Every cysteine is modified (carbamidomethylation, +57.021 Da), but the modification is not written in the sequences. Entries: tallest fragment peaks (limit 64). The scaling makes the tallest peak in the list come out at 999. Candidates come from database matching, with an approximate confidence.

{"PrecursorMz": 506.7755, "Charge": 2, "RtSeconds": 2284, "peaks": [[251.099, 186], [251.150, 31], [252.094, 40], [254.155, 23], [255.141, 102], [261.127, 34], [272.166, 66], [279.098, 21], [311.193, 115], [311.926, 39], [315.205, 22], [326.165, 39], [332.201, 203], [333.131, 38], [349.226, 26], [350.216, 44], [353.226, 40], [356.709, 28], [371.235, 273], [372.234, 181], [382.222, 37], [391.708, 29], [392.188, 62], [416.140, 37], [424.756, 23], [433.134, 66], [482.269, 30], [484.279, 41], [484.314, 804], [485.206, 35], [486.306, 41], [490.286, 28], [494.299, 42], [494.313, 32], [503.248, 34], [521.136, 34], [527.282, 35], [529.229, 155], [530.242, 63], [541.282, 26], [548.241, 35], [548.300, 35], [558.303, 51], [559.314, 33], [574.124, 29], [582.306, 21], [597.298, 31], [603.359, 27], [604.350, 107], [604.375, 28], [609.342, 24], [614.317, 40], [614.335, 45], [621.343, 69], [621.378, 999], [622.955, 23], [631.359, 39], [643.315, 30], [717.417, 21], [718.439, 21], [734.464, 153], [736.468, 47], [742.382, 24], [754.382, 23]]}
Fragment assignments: -
Best hit: unidentified
Precursor neutral mass: 1011.536 Da

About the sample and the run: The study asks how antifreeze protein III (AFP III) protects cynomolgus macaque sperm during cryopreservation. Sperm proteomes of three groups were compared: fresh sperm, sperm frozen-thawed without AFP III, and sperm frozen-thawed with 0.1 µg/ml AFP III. Recorded for this sample: organism: Macaca fascicularis; material: sperm. The protease here was trypsin. MS/MS acquired on timsTOF Pro.